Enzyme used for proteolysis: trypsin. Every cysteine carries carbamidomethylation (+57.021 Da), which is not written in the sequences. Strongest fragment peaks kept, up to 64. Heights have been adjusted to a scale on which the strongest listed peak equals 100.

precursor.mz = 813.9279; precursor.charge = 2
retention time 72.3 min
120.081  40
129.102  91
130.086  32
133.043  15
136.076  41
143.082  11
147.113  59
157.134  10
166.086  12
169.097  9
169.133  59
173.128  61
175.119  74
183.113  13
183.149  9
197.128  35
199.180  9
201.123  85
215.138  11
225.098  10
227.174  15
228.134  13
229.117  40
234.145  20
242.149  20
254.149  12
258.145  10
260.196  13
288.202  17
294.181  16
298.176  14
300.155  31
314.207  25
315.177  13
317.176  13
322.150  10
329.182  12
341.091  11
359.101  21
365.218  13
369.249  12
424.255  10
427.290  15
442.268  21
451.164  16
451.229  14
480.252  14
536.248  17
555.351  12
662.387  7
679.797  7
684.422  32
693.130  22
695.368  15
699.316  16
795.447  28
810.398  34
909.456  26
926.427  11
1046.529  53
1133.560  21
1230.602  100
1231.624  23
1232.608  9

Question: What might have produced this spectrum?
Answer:
#1 TVPVPSHVDYLNASK (99%)

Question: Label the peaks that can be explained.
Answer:
- 1230.602: y11
- 129.102: y1-18
- 201.123: b2
- 173.128: a2
- 147.113: y1
- 1046.529: y9
- 136.076: imm Y
- 810.398: y7
- 130.086: y1-17
- 1133.560: y10
- 234.145: y2
- 536.248: internal-PSHVD
- 294.181: internal-PVP
- 695.368: y6
- 298.176: b3
- 183.113: b2-18
- 322.150: internal-PSH

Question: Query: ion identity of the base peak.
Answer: That's y11 at m/z 1230.602, in other words the last 11 residues (PSHVDYLNASK), charge 1+.

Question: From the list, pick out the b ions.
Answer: b2 and b3.